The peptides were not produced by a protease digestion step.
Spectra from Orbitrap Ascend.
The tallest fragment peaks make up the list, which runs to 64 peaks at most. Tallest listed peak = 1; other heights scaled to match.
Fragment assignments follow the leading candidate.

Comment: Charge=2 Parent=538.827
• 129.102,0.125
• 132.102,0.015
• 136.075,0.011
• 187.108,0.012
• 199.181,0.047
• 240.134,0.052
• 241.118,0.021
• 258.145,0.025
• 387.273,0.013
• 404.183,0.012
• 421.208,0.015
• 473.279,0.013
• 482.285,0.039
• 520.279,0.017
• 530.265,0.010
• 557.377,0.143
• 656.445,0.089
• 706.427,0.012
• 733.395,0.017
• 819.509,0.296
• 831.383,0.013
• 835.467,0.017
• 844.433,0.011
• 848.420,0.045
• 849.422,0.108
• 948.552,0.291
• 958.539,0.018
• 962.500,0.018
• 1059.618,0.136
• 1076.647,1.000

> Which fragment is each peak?
m/z 1076.647: parent
m/z 819.509: y(7)
m/z 948.552: y(8)
m/z 557.377: y(5)
m/z 656.445: y(6)
m/z 240.134: b(2)-18
m/z 258.145: b(2)
m/z 241.118: b(2)-17
m/z 520.279: b(4)
m/z 421.208: b(3)
m/z 132.102: y(1)
m/z 387.273: y(3)
m/z 473.279: b(8)^2+
m/z 404.183: b(3)-17
m/z 136.075: imm. Y

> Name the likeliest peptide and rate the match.
KEYVGIVRL
Reliability: 0.99

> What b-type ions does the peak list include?
b2, b3, b4 and b8.

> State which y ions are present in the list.
y1, y3, y5, y6, y7 and y8.